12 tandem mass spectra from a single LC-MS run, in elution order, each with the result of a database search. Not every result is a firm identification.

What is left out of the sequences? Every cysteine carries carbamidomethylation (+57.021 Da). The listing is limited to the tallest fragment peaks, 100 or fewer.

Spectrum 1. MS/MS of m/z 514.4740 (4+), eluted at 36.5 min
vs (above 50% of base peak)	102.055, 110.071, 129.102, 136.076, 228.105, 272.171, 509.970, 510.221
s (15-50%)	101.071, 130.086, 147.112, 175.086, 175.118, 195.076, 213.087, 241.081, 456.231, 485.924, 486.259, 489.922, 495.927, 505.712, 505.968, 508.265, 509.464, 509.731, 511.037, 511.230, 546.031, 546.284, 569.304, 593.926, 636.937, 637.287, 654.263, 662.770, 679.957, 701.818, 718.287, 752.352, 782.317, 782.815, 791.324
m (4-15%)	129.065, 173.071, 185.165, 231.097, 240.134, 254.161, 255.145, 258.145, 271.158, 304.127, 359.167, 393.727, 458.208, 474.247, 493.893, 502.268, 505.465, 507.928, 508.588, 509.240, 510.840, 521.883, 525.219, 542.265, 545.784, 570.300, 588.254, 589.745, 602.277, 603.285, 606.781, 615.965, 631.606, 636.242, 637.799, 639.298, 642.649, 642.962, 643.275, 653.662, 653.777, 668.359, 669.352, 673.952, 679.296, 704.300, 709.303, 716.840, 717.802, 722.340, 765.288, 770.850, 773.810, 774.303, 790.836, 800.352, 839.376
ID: QEEEHEQREEQEW(+15.99)PR
Reliability: 0.75
Measured neutral mass: 2053.867 Da
Labelled peaks:
* 175.118 = y1
* 272.171 = y2
* 474.247 = y3
* 603.285 = y4
* 637.287 = y9++
* 701.818 = y10++
* 662.770 = b10++
* 791.324 = b12++
* 254.161 = y2-H2O
* 255.145 = y2-NH3
* 456.231 = y3-H2O
* 241.081 = b2-NH3
* 525.219 = b8-NH3++
* 589.745 = b9-NH3++
* 653.777 = b10-H2O++
* 654.263 = b10-NH3++
* 717.802 = b11-H2O++
* 718.287 = b11-NH3++
* 782.317 = b12-H2O++
* 782.815 = b12-NH3++
* 101.071 = a1
* 509.970 = p-H2O++++
* 510.221 = p-NH3++++
* 102.055 = imm E
* 110.071 = imm H

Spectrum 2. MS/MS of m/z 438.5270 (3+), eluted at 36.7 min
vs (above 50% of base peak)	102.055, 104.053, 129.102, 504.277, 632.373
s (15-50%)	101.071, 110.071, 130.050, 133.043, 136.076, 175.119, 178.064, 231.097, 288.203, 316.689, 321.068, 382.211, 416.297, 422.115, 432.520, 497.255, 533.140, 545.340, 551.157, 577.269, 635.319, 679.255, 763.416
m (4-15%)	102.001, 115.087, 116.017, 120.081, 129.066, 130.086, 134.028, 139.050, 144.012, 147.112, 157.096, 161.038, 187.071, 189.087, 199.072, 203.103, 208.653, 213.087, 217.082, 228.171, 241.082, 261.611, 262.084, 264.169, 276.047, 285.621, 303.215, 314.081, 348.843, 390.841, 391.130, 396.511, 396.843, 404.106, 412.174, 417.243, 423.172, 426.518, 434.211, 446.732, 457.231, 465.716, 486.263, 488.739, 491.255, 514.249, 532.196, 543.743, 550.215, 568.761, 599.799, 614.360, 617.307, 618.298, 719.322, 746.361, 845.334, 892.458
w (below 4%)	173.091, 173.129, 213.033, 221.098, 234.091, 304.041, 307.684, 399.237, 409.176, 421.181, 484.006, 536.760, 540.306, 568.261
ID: unknown
Measured neutral mass: 1312.559 Da

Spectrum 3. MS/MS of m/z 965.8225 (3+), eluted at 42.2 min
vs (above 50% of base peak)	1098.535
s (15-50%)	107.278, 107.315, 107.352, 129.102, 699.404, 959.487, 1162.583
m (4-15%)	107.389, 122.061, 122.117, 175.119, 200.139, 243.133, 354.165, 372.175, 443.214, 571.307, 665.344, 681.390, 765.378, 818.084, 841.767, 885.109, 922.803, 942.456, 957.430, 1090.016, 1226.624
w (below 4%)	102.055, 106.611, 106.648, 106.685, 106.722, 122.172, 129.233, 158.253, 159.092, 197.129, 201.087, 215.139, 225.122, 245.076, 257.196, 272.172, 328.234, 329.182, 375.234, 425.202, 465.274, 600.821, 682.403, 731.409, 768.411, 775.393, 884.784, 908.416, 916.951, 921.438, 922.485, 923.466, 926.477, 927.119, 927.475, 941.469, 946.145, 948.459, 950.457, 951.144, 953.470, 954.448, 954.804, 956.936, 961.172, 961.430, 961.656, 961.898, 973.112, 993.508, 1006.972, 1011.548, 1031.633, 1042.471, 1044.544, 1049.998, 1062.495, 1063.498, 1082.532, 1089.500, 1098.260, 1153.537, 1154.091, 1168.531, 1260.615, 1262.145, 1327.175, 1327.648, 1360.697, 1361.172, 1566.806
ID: ELEAKKPSQPQEAEERPSEGIGETVR isolated at M+1
Reliability: 0.99
Formula: C121H200N36O46 | Measured neutral mass: 2894.446 Da (M+1 peak)
Labelled peaks:
* 175.119 = y1
* 375.234 = y3
* 731.409 = y7
* 1044.544 = y10
* 600.821 = y11++
* 665.344 = y12++
* 765.378 = y14++
* 942.456 = y17++
* 1049.998 = y19++
* 1098.535 = y20++
* 1162.583 = y21++
* 1226.624 = y22++
* 1262.145 = y23++
* 841.767 = y23+++
* 884.784 = y24+++
* 243.133 = b2
* 372.175 = b3
* 443.214 = b4
* 571.307 = b5
* 699.404 = b6
* 1011.548 = b9
* 1082.532 = b19++
* 1260.615 = b23++
* 329.182 = y6-NH3++
* 1090.016 = y20-NH3++
* 225.122 = b2-H2O
* 354.165 = b3-H2O
* 425.202 = b4-H2O
* 681.390 = b6-H2O
* 916.951 = b16-H2O++
* 102.055 = a1
* 215.139 = a2
* 959.487 = p-H2O+++
* 200.139 = internal-AK
* 201.087 = internal-EA
* 257.196 = internal-KK
* 328.234 = internal-AKK

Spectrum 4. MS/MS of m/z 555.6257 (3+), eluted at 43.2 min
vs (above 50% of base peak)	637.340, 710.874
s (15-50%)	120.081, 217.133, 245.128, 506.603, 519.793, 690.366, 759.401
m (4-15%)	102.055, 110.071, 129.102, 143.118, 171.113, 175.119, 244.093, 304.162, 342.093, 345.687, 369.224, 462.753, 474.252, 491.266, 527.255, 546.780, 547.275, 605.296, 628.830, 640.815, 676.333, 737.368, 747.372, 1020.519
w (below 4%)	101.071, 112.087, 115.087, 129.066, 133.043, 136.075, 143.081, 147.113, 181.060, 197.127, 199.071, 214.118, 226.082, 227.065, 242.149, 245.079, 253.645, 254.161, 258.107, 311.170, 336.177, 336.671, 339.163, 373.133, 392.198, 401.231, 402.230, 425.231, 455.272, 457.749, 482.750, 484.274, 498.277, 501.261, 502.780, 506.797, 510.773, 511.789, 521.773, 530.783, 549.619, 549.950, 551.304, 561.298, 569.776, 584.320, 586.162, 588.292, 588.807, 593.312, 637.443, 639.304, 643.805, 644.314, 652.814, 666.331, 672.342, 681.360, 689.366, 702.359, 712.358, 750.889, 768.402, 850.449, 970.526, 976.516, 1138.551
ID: FPFPRPPHQKEER
Reliability: 0.99
Formula: C77H113N23O19 | Precursor error: -1.8 ppm | Measured neutral mass: 1663.855 Da | Cleavage: one end was not made by the enzyme
Labelled peaks:
* 175.119 = y1
* 304.162 = y2
* 561.298 = y4
* 689.366 = y5
* 1020.519 = y8
* 588.807 = y9++
* 637.340 = y10++
* 425.231 = y10+++
* 710.874 = y11++
* 474.252 = y11+++
* 759.401 = y12++
* 506.603 = y12+++
* 245.128 = b2
* 392.198 = b3
* 976.516 = b8
* 681.360 = b11++
* 336.177 = y5-H2O++
* 336.671 = y5-NH3++
* 628.830 = y10-NH3++
* 702.359 = y11-NH3++
* 750.889 = y12-NH3++
* 737.368 = b12-NH3++
* 217.133 = a2
* 549.619 = p-H2O+++
* 549.950 = p-NH3+++
* 254.161 = internal-PR
* 401.231 = internal-FPR
* 101.071 = imm Q
* 102.055 = imm E
* 110.071 = imm H
* 112.087 = imm R-NH3
* 120.081 = imm F

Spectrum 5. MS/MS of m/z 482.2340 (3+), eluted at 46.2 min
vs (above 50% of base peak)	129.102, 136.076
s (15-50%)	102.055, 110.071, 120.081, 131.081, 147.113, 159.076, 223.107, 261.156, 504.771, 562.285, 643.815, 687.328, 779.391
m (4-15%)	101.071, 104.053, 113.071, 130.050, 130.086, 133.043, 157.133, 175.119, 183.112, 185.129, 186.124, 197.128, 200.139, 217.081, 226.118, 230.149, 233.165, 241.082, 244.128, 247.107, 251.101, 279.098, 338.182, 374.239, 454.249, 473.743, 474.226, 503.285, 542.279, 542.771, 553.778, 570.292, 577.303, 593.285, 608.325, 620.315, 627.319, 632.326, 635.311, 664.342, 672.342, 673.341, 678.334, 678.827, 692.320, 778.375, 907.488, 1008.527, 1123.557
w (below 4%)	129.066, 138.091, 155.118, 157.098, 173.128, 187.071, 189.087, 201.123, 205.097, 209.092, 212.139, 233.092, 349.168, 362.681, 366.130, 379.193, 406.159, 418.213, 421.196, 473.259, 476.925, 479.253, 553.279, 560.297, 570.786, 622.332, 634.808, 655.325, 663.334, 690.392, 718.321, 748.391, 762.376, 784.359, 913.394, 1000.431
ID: ASYDTKFEEINK
Reliability: 0.99
Formula: C64H97N15O23 | Precursor error: -5.5 ppm | Measured neutral mass: 1443.680 Da | Cleavage: one end was not made by the enzyme
Labelled peaks:
* 147.113 = y1
* 261.156 = y2
* 131.081 = y2++
* 374.239 = y3
* 503.285 = y4
* 632.326 = y5
* 779.391 = y6
* 907.488 = y7
* 454.249 = y7++
* 1008.527 = y8
* 504.771 = y8++
* 1123.557 = y9
* 562.285 = y9++
* 643.815 = y10++
* 687.328 = y11++
* 159.076 = b2
* 129.102 = y1-H2O
* 130.086 = y1-NH3
* 244.128 = y2-NH3
* 762.376 = y6-NH3
* 553.279 = y9-H2O++
* 553.778 = y9-NH3++
* 634.808 = y10-H2O++
* 635.311 = y10-NH3++
* 678.334 = y11-H2O++
* 678.827 = y11-NH3++
* 189.087 = internal-DT-CO
* 212.139 = internal-TK-H2O
* 217.081 = internal-DT
* 223.107 = internal-SY-CO
* 230.149 = internal-TK
* 233.092 = internal-SY-H2O
* 251.101 = internal-SY
* 279.098 = internal-YD
* 366.130 = internal-SYD
* 406.159 = internal-FEE
* 102.055 = imm E
* 120.081 = imm F
* 136.076 = imm Y

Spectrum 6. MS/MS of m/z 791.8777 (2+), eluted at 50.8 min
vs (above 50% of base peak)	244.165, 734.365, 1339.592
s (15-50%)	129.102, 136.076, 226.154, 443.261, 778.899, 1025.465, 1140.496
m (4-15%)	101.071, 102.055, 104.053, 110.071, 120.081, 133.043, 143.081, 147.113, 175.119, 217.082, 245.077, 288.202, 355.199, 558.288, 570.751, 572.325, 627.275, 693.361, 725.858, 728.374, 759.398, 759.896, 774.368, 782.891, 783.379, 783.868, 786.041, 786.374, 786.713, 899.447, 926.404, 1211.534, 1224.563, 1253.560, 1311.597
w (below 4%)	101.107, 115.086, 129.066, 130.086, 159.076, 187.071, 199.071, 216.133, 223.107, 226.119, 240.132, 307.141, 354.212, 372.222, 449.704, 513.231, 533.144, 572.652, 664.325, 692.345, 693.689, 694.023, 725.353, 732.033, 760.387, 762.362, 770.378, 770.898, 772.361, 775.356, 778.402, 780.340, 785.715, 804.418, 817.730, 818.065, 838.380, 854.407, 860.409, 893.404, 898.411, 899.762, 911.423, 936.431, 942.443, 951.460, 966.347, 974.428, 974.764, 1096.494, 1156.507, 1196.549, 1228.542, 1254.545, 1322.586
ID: N(+0.98)QRESYFVDAQPK
Reliability: 0.98
Formula: C69H103N19O24 | Precursor error: -0.9 ppm | Measured neutral mass: 1581.741 Da
Labelled peaks:
* 147.113 = y1
* 244.165 = y2
* 372.222 = y3
* 443.261 = y4
* 558.288 = y5
* 804.418 = y7
* 734.365 = y12++
* 926.404 = b7
* 1025.465 = b8
* 1140.496 = b9
* 570.751 = b9++
* 1211.534 = b10
* 1339.592 = b11
* 129.102 = y1-H2O
* 130.086 = y1-NH3
* 226.154 = y2-H2O
* 354.212 = y3-H2O
* 355.199 = y3-NH3
* 725.353 = y12-H2O++
* 725.858 = y12-NH3++
* 898.411 = a7
* 1311.597 = a11
* 159.076 = internal-DA-CO
* 187.071 = internal-DA
* 199.071 = internal-ES-H2O
* 217.082 = internal-ES
* 226.119 = internal-QP
* 101.071 = imm Q
* 101.107 = imm K
* 102.055 = imm E
* 120.081 = imm F
* 136.076 = imm Y

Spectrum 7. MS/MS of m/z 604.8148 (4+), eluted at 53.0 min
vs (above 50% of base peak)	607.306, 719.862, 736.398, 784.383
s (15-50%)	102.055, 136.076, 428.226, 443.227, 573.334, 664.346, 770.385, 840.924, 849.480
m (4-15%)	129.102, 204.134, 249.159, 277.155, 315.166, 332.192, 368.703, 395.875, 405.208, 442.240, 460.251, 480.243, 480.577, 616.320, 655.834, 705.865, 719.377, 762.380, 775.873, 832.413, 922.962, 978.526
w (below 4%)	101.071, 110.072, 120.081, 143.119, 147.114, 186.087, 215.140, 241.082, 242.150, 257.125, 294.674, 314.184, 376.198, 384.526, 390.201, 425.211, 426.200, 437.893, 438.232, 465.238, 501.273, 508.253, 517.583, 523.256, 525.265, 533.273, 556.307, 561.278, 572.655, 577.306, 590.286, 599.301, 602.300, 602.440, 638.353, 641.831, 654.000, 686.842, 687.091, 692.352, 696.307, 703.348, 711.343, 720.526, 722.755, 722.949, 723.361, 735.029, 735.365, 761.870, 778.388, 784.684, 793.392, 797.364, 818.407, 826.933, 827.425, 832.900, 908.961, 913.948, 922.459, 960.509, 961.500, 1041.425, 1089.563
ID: NALRRPSYTN(-17.03)GPQEIYIQQGK
Reliability: 0.60
Runners-up: N(-17.03)ALRRPSYTNGPQEIYIQQGK, probability 0.05
The doubt is over which residue is modified.
Measured neutral mass: 2415.230 Da
Labelled peaks, assuming the first:
* 147.114 = y1
* 204.134 = y2
* 332.192 = y3
* 460.251 = y4
* 573.334 = y5
* 736.398 = y6
* 368.703 = y6++
* 849.480 = y7
* 978.526 = y8
* 186.087 = b2
* 607.306 = b11++
* 405.208 = b11+++
* 655.834 = b12++
* 719.862 = b13++
* 480.243 = b13+++
* 784.383 = b14++
* 523.256 = b14+++
* 840.924 = b15++
* 922.459 = b16++
* 129.102 = y1-H2O
* 314.184 = y3-H2O
* 315.166 = y3-NH3
* 442.240 = y4-H2O
* 443.227 = y4-NH3
* 556.307 = y5-NH3
* 719.377 = y6-NH3
* 960.509 = y8-H2O
* 961.500 = y8-NH3
* 1089.563 = y9-NH3
* 711.343 = b13-NH3++
* 775.873 = b14-NH3++
* 832.413 = b15-NH3++
* 913.948 = b16-NH3++
* 242.150 = internal-IQ
* 249.159 = internal-IY-CO
* 257.125 = internal-QQ
* 277.155 = internal-IY
* 533.273 = internal-YIQQ
* 101.071 = imm Q
* 102.055 = imm E
* 136.076 = imm Y
* 480.577 = b13+++ isotope
* 922.962 = b16++ isotope

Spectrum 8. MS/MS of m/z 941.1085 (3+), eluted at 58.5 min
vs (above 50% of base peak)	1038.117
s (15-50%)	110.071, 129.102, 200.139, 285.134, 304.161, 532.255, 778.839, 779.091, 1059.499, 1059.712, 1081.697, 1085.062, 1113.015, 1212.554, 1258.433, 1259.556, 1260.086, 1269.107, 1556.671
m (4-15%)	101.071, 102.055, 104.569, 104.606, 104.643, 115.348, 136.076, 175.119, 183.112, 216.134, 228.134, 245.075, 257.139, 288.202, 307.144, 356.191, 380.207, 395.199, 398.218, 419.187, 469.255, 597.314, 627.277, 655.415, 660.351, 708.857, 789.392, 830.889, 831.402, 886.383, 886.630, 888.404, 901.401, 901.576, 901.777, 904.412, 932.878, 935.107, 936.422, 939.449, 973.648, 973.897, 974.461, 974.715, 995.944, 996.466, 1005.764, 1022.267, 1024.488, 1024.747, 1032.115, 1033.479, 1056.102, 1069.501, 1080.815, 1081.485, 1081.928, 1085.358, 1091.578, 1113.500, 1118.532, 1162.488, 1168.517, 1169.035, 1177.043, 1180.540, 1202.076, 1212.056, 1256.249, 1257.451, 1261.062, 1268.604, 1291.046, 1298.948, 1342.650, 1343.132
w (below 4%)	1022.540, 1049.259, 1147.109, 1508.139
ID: HFLAQSFNTN(+0.98)EDTAEKLRSPDDER
Reliability: 0.95
Formula: C119H181N35O45 | Precursor error: +3.0 ppm | Measured neutral mass: 2820.304 Da
Labelled peaks:
* 175.119 = y1
* 304.161 = y2
* 419.187 = y3
* 708.857 = y12++
* 830.889 = y14++
* 888.404 = y15++
* 995.944 = y17++
* 1069.501 = y18++
* 1113.015 = y19++
* 1177.043 = y20++
* 1212.554 = y21++
* 1269.107 = y22++
* 1342.650 = y23++
* 285.134 = b2
* 398.218 = b3
* 469.255 = b4
* 597.314 = b5
* 831.402 = b7
* 974.461 = b17++
* 1202.076 = b21++
* 1259.556 = b22++
* 1168.517 = y20-NH3++
* 1260.086 = y22-H2O++
* 380.207 = b3-H2O
* 257.139 = a2
* 935.107 = p-H2O+++
* 101.071 = imm Q
* 102.055 = imm E
* 110.071 = imm H

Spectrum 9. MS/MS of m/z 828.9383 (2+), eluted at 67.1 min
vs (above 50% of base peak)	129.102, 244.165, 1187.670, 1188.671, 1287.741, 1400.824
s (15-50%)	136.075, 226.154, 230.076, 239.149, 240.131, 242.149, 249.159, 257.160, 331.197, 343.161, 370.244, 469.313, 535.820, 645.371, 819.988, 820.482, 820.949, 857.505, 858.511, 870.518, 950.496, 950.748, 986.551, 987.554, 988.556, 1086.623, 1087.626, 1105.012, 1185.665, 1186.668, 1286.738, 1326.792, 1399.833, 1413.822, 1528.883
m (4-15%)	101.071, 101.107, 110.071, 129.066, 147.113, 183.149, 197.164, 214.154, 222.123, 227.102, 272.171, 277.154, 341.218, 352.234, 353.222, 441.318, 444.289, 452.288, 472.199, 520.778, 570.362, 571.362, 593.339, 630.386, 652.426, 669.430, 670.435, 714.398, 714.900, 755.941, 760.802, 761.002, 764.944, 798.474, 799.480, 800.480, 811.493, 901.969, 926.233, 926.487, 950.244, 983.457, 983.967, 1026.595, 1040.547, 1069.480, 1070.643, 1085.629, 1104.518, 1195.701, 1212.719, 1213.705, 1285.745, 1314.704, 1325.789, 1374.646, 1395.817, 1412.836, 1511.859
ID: NDLEN(+0.98)SLPKPYLPR
Reliability: 0.60
Measured neutral mass: 1655.862 Da
Labelled peaks:
* 272.171 = y2
* 645.371 = y5
* 870.518 = y7
* 1070.643 = y9
* 535.820 = y9++
* 1185.665 = y10
* 593.339 = y10++
* 1314.704 = y11
* 714.398 = y12++
* 230.076 = b2
* 343.161 = b3
* 472.199 = b4
* 101.107 = imm K
* 136.075 = imm Y
* 714.900 = y12++ isotope
* 1186.668 = y10 isotope

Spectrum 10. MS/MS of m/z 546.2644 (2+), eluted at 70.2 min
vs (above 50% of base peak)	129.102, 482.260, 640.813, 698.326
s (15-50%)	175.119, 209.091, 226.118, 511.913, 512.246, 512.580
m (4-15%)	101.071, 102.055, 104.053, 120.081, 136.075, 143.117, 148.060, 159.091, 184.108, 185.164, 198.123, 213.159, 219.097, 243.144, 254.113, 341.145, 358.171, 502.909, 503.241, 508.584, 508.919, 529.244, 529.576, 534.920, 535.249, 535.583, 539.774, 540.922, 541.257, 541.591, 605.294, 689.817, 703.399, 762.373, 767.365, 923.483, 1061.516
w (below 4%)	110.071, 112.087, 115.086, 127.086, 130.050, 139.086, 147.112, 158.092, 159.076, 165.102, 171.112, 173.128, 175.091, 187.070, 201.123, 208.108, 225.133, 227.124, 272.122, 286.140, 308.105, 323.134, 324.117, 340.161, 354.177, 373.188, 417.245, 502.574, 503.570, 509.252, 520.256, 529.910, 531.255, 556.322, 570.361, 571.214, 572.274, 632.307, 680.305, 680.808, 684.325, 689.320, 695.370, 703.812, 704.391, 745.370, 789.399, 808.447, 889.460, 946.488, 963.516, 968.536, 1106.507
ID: LVFCPQQAE
Reliability: 0.70
Measured neutral mass: 1090.514 Da
Labelled peaks:
* 148.060 = y1
* 219.097 = y2
* 213.159 = b2
* 520.256 = b4
* 745.370 = b6
* 130.050 = y1-H2O
* 185.164 = a2
* 101.071 = imm Q
* 102.055 = imm E
* 120.081 = imm F

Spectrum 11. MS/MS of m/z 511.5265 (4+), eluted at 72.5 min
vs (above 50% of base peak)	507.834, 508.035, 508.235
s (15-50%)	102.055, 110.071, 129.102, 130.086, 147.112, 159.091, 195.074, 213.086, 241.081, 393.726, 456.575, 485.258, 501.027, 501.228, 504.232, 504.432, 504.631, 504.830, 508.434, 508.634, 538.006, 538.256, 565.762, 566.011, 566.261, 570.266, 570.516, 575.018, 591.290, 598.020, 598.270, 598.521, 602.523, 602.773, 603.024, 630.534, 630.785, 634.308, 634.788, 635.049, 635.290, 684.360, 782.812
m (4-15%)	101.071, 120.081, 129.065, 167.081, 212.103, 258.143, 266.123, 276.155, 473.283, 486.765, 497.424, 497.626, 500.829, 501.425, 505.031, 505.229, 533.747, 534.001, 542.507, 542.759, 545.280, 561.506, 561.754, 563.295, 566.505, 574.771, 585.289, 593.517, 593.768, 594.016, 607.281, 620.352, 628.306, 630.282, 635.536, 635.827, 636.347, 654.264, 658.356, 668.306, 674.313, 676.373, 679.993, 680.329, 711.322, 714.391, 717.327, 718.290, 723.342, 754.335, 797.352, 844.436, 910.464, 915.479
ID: GHAPISLPNQLASHFGLQR
Reliability: 0.75
Measured neutral mass: 2042.077 Da
Labelled peaks:
* 473.283 = y4
* 620.352 = y5
* 844.436 = y7
* 915.479 = y8
* 635.827 = y11++
* 684.360 = y12++
* 456.575 = y12+++
* 266.123 = b3
* 563.295 = b6
* 676.373 = b7
* 545.280 = b6-H2O
* 658.356 = b7-H2O
* 101.071 = imm Q
* 110.071 = imm H
* 120.081 = imm F

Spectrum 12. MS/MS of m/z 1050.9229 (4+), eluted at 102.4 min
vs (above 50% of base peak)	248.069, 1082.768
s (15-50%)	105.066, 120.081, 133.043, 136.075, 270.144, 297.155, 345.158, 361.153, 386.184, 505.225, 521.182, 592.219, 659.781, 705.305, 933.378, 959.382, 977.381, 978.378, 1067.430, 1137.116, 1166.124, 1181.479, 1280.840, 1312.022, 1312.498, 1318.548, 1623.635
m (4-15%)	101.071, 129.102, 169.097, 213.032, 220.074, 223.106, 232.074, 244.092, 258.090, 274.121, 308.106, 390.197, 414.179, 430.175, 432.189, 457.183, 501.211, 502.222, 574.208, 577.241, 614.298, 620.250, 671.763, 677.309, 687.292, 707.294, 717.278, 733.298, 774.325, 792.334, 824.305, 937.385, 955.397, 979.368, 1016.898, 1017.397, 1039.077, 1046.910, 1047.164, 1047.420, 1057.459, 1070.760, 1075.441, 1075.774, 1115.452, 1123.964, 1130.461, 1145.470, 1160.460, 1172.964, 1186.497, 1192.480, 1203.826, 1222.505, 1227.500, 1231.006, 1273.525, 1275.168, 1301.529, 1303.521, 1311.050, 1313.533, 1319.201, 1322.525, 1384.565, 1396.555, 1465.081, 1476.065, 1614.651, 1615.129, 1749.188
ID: unknown
Measured neutral mass: 4199.662 Da

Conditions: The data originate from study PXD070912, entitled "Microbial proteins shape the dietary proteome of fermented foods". Proteins were digested with trypsin. Recorded with HCD fragmentation (instrument: Orbitrap Exploris 480).